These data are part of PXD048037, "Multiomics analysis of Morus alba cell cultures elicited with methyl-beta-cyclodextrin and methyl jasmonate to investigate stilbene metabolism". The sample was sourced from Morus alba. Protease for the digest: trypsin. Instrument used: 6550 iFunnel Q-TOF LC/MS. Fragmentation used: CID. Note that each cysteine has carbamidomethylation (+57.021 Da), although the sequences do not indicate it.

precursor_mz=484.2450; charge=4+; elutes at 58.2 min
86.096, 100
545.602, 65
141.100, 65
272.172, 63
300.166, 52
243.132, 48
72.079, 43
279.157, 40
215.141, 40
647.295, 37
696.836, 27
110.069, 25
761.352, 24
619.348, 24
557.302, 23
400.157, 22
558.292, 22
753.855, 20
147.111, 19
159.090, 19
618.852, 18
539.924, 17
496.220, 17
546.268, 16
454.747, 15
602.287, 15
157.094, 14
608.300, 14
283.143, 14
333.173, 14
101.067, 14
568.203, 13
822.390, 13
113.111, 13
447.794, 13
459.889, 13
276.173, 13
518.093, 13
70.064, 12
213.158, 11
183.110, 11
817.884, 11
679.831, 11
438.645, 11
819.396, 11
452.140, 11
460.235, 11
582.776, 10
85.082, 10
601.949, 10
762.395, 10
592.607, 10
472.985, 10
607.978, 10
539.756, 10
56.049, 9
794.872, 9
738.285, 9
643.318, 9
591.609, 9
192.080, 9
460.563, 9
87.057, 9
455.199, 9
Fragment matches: 147.111 -> y1 +K; 557.302 -> y5; 279.157 -> y5 2+; 819.396 -> y7 +FD; 582.776 -> y10 2+ +AHH; 647.295 -> y11 2+ +E; 696.836 -> y12 2+ +V; 761.352 -> y13 2+ +E; 817.884 -> y14 2+ +I; 545.602 -> y14 3+; 300.166 -> b2 +LW; 558.292 -> b9 2+; 459.889 -> b11 3+ +FD; 794.872 -> b13 2+ +PN; 272.172 -> a2; 243.132 -> int IE; 400.157 -> int HFD; 70.064 -> imm P; 72.079 -> imm V; 86.096 -> imm L/I; 110.069 -> imm H; 159.090 -> imm W
Putative IDs: {"LWIEVEAHHFDPNAQK": "99%"}
Modifications: none | Chemical formula: C89H128N24O25 | Precursor mass error: +1.4 ppm | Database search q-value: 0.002 | Protein: glutathione transferase (L484_009075, W9QWQ9) | Residues: 99-114